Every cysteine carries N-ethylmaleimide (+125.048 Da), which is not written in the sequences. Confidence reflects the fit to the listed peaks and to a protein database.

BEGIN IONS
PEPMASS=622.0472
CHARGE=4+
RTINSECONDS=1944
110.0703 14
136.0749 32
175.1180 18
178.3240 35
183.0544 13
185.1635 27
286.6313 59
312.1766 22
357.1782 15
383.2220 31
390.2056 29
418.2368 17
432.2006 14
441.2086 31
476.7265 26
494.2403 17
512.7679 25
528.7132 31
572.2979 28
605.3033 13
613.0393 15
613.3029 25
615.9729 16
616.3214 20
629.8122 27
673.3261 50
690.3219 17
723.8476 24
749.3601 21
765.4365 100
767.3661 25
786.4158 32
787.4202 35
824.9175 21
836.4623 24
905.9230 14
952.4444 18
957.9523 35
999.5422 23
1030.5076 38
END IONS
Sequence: PASTHVSSNASTSDGSYAPHIATAR
Match confidence: high
Could also be: nothing close
PTMs: none
Molecular formula: C103H161N33O39
Backbone bonds with an ion: 14 of 24
Observed mass: 2484.160 Da
Order taken from the database: P1-T4, V6-S8, G15-S16, P19-I21, A22-A24
Peak labels: 175.1180 is y1 | 418.2368 is y4 | 765.4365 is y7 | 383.2220 is y7^2 | 836.4623 is y8 | 999.5422 is y9 | 572.2979 is y11^2 | 629.8122 is y12^2 | 673.3261 is y13^2 | 723.8476 is y14^2 | 357.1782 is b4 | 494.2403 is b5 | 767.3661 is b8 | 441.2086 is b9^2 | 952.4444 is b10 | 476.7265 is b10^2 | 749.3601 is b8-H2O | 432.2006 is b9-H2O^2 | 110.0703 is imm(H) | 136.0749 is imm(Y)

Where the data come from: Organisms in this study: Yarrowia lipolytica and Rhodotorula toruloides. The sample: strain: IFO0880; material: cells; method: label-free data-dependent acquisition, Orbitrap Fusion Lumos. Proteins were digested with trypsin. MS/MS fragmentation: HCD.